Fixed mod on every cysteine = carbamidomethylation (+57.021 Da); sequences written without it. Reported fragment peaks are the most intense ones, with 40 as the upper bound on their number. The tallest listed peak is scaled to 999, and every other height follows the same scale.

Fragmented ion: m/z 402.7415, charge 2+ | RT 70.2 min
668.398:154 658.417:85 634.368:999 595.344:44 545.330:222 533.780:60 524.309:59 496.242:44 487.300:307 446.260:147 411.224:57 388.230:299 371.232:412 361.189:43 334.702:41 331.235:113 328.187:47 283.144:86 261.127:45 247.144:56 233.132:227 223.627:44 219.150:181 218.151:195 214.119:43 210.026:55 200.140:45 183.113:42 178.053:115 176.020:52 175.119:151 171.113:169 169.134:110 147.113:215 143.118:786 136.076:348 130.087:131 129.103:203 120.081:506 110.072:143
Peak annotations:
| m/z | ion |
|---|---|
| 175.119 | y1 |
| 388.230 | y3 |
| 487.300 | y4 |
| 634.368 | y5 |
| 171.113 | b2 |
| 143.118 | a2 |
| 214.119 | int. VN |
| 219.150 | int. VF-CO |
| 247.144 | int. VF |
| 361.189 | int. FVN |
| 120.081 | imm F |
Peptide matches:
  AVFVNVR	98%
Molecular formula: C37H61N11O9 | Calculated monoisotopic mass: 803.4654 Da | Error: +3.8 ppm | Bonds covered: 4 of 6 | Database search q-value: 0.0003 | Species: Homo sapiens | Order not fixed by the main ion series: A1-V2, N5-V6
Probable second peptide in the scan: M[Oxidation]LVDLAK [z=2] - y1 147.113, y2 218.151, b2 261.127, y3 331.235, y4 446.260, y5 545.330, y6 658.417

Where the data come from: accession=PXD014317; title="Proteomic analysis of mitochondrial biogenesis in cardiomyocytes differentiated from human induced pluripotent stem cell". The study's record names Homo sapiens and Mus musculus. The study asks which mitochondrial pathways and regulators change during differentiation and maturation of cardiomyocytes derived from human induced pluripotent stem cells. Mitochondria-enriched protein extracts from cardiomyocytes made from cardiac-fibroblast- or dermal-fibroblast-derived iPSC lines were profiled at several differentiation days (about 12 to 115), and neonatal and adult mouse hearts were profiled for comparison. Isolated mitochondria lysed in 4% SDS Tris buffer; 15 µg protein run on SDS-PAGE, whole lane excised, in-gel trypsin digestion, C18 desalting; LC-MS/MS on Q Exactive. The sample: material: iPSC-derived cardiomyocytes; time: day 39 of differentiation; extract: mitochondria-enriched protein extract. Enzyme: trypsin. For these measurements the instrument was Q Exactive.